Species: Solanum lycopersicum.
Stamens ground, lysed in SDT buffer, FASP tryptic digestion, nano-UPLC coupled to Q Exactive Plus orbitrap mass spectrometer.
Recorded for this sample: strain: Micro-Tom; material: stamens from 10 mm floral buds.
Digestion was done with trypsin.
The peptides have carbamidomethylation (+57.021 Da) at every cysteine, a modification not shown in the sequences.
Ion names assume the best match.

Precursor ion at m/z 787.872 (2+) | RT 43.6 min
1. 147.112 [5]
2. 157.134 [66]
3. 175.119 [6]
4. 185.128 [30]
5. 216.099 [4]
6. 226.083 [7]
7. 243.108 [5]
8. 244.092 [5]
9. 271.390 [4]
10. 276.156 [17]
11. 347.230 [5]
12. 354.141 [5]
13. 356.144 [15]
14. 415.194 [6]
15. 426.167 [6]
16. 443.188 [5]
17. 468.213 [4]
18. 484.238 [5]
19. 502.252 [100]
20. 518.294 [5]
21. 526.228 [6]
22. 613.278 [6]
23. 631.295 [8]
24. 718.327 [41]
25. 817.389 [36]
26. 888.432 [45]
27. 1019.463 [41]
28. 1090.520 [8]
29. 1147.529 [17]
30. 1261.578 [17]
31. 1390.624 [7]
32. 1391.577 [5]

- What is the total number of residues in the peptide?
  The peptide is 15 residues long.

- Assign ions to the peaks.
  y1 = 147.112, a2 = 157.134, b2 = 185.128, int(EN-CO) = 216.099, int(EN-H2O) = 226.083, int(NGA) = 243.108, int(EN) = 244.092, y2 = 276.156, int(EPE) = 356.144, b5-NH3 = 468.213, y4-H2O = 484.238, y4 = 502.252, y5-H2O = 613.278, y5 = 631.295, y6 = 718.327, y7 = 817.389, y8 = 888.432, y9 = 1019.463, y10 = 1090.520, y11 = 1147.529, y12 = 1261.578, y13 = 1390.624

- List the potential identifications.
  AIENGAMAVSEPEEK (firm, 99%)

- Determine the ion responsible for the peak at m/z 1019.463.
  The m/z 1019.463 peak is y9, meaning the last 9 residues (MAVSEPEEK), charge 1+.

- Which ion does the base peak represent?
  m/z 502.252 is due to y4, that is, the last 4 residues (PEEK), charge 1+.

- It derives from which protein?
  VOC domain-containing protein (LOC101251387, A0A3Q7H3P0), residues 98 to 112.